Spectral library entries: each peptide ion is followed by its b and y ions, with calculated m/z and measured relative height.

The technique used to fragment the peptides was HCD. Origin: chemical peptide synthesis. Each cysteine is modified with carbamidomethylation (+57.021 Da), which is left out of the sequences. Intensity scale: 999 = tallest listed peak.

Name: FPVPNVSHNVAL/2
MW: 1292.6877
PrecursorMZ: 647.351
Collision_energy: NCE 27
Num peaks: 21
132.102 20 y1
203.139 50 y2
245.128 320 b2
344.197 270 b3
439.730 80 b8(2+)
475.756 90 y9(2+)
496.751 999 b9(2+)
525.291 30 y10(2+)
546.285 899 b10(2+)
553.309 30 y5
573.817 60 y11(2+)
581.804 500 b11(2+)
640.341 30 y6
654.361 20 b6
741.393 10 b7
853.453 10 y8
878.452 60 b8
950.505 460 y9
992.495 30 b9
1049.574 70 y10
1091.563 20 b10

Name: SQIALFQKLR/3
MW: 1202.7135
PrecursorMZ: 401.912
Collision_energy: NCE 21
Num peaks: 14
175.119 20 y1
216.098 380 b2
288.203 20 y2
329.182 20 b3
346.216 70 y5(2+)
402.758 160 y6(2+)
416.298 30 y3
438.277 440 y7(2+)
494.819 999 y8(2+)
544.357 40 y4
558.848 20 y9(2+)
691.425 50 y5
804.509 30 y6
875.546 10 y7

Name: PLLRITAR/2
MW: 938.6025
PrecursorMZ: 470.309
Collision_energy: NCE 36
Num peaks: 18
175.119 999 y1
211.144 658 b2
240.668 12 b4(2+)
246.156 85 y2
297.210 12 b5(2+)
308.698 37 y5(2+)
324.228 61 b3
347.204 158 y3
347.734 24 b6(2+)
365.240 146 y6(2+)
421.782 158 y7(2+)
460.288 439 y4
480.329 195 b4
593.413 24 b5
616.389 24 y5
694.461 122 b6
729.473 24 y6
765.498 195 b7

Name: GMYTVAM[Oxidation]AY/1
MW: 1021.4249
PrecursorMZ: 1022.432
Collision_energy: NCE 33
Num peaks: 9
182.081 166 y1
189.069 380 b2
253.118 309 y2
352.133 666 b3
400.154 714 y3
453.180 999 b4
471.191 333 y4
552.249 214 b5
623.286 262 b6

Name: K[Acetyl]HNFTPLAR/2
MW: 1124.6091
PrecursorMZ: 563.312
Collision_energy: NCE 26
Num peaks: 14
175.119 70 y1
246.156 20 y2
308.172 749 b2
422.215 110 b3
456.293 200 y4
478.259 539 y8(2+)
557.341 160 y5
569.283 80 b4
670.331 110 b5
704.409 250 y6
818.452 999 y7
880.468 40 b7
951.505 50 b8
955.511 70 y8

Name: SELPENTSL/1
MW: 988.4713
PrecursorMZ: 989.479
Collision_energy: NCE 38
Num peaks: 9
132.102 30 y1
217.082 999 b2
219.134 200 y2
320.182 50 y3
330.166 200 b3
427.219 50 b4
434.225 40 y4
660.320 190 y6
773.404 20 y7

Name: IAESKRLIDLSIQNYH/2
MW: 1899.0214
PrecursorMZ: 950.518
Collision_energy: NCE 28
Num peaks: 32
156.077 999 y1
185.128 60 b2
314.171 30 b3
319.140 370 y2
401.203 20 b4
433.183 310 y3
561.242 200 y4
613.859 60 b11(2+)
670.401 40 b12(2+)
674.326 100 y5
685.399 70 b6
734.430 180 b13(2+)
750.420 50 y12(2+)
761.358 200 y6
791.452 350 b14(2+)
793.936 190 y13(2+)
798.483 40 b7
858.457 70 y14(2+)
872.983 420 b15(2+)
874.442 380 y7
893.976 50 y15(2+)
911.567 190 b8
989.469 130 y8
1026.594 609 b9
1139.678 190 b10
1215.637 30 y10
1226.710 90 b11
1339.794 230 b12
1371.738 30 y11
1467.853 200 b13
1581.896 150 b14
1744.959 180 b15

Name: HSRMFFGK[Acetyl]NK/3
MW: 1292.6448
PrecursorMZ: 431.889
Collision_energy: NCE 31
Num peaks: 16
147.113 240 y1
191.103 50 b3(2+)
261.156 100 y2
318.179 20 y5(2+)
330.158 60 b5(2+)
403.692 20 b6(2+)
431.261 999 y3
488.283 100 y4
517.255 130 b8(2+)
574.277 20 b9(2+)
578.800 280 y9(2+)
635.351 80 y5
659.308 30 b5
806.377 30 b6
863.398 80 b7
913.460 20 y7